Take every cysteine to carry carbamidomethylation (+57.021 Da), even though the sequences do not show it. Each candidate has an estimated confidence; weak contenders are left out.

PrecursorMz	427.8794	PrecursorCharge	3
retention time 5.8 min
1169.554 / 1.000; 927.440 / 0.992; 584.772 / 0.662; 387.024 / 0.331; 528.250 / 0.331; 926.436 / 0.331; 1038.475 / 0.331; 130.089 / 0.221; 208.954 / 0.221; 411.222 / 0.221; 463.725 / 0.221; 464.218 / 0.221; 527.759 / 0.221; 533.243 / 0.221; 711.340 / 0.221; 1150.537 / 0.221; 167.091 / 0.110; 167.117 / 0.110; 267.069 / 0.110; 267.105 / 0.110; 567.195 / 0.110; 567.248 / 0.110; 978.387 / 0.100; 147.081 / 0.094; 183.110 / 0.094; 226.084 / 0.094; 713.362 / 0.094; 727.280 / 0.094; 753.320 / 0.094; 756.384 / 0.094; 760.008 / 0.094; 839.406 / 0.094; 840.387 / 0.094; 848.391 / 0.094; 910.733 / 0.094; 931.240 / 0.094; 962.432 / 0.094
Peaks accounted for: 130.089 [y1-17]; 411.222 [y3]; 463.725 [y7^2]; 527.759 [y8^2]; 584.772 [y9^2]; 711.340 [y5]; 839.406 [y6]; 926.436 [y7]; 1150.537 [y9-18]
Best match: INQSQYHTYK (confidence 99%)
Elemental formula: C57H84N16O18 | Neutral mass: 1280.616 Da

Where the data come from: Experimental condition: organism: Schwanniomyces etchellsii; strain: CECT 11406; material: yeast cells. The peptides come from proteins digested with trypsin. Measurements were performed with TripleTOF 6600+ as the instrument.